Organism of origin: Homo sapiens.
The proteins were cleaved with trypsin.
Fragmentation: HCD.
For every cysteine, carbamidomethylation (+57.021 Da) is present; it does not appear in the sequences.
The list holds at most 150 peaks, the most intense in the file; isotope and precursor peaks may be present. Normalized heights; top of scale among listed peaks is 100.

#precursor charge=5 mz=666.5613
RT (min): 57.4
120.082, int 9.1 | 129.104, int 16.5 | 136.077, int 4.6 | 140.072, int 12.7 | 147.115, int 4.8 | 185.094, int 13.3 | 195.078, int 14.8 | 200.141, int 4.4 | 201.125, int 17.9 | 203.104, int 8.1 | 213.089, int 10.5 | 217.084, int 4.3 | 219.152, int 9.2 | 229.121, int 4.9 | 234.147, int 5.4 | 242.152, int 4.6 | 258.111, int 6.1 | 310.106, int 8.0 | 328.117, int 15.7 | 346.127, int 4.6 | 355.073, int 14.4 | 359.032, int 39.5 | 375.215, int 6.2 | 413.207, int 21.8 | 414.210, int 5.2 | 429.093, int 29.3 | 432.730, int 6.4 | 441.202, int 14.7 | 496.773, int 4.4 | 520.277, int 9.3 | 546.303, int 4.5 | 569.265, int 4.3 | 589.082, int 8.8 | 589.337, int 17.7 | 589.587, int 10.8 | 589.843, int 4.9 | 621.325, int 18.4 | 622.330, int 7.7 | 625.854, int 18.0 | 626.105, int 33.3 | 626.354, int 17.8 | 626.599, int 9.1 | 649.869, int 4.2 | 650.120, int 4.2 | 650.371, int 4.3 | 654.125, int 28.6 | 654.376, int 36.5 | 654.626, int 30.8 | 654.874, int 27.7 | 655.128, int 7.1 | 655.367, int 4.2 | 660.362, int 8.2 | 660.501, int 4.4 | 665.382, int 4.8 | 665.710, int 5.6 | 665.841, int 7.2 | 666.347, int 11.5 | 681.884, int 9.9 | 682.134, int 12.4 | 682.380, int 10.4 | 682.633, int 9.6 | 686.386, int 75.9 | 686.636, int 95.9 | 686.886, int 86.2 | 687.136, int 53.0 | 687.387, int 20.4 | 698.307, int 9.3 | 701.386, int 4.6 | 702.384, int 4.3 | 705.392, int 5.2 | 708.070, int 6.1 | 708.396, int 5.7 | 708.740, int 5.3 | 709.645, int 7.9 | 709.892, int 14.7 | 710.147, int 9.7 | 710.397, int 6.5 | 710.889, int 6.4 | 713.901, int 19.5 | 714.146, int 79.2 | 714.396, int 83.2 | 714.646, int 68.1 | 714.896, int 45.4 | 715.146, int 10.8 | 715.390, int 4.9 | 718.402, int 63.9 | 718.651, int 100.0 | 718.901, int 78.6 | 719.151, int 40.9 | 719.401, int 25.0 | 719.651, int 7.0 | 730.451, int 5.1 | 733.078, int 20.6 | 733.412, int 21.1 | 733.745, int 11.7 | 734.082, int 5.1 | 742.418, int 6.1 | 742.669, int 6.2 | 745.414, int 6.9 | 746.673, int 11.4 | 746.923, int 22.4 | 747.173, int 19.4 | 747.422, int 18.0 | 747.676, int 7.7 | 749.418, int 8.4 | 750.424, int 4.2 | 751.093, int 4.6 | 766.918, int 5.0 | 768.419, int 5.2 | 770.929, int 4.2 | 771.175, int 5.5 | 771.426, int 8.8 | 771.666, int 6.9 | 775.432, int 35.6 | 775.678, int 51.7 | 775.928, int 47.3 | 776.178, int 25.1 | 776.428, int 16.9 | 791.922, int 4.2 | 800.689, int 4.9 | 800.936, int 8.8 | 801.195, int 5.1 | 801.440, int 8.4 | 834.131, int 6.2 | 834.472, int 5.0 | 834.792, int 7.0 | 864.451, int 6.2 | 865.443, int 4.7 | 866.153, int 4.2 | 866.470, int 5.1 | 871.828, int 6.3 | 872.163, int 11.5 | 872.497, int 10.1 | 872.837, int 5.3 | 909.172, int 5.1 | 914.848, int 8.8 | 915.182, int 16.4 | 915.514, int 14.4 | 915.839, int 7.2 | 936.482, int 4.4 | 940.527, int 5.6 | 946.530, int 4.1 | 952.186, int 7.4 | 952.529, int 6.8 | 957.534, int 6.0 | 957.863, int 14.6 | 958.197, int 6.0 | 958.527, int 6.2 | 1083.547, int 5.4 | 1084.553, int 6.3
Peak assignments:
147.115  y1
234.147  y2
520.277  y5
621.325  y6
749.418  y7
375.215  y7^2
864.451  y8
432.730  y8^2
496.773  y9^2
733.078  y20^3
834.131  y22^3
871.828  y23^3
914.848  y24^3
957.534  y25^3
346.127  b3
129.104  y1-H2O
718.402  y13-NH3^2
213.089  b2-H2O
328.117  b3-H2O
441.202  b4-H2O
569.265  b5-H2O
698.307  b6-H2O
203.104  a2
120.082  imm F
136.077  imm Y
622.330  y6 isotope
718.901  y13-NH3^2 isotope
719.401  y13-NH3^2 2nd isotope
733.412  y20^3 isotope
733.745  y20^3 2nd isotope
734.082  y20^3 3rd isotope
750.424  y7 isotope
834.472  y22^3 isotope
872.163  y23^3 isotope
872.497  y23^3 2nd isotope
872.837  y23^3 3rd isotope
915.182  y24^3 isotope
915.514  y24^3 2nd isotope
957.863  y25^3 isotope
958.197  y25^3 2nd isotope
958.527  y25^3 3rd isotope
Best match: ETDLQELFRPFGSISRIYLAKDKTTGQSK - 90%
Elemental formula: C148H238N40O47; Theoretical neutral mass: 3327.7463 Da; Cleavages seen: 13 of 28; Protein: Eukaryotic translation initiation factor 3 subunit G (EIF3G, O75821); Residues: 252-280; Organism: Homo sapiens; Order not fixed by the main ion series: E1-D3, F8-R9, P10-A20, T25-Q27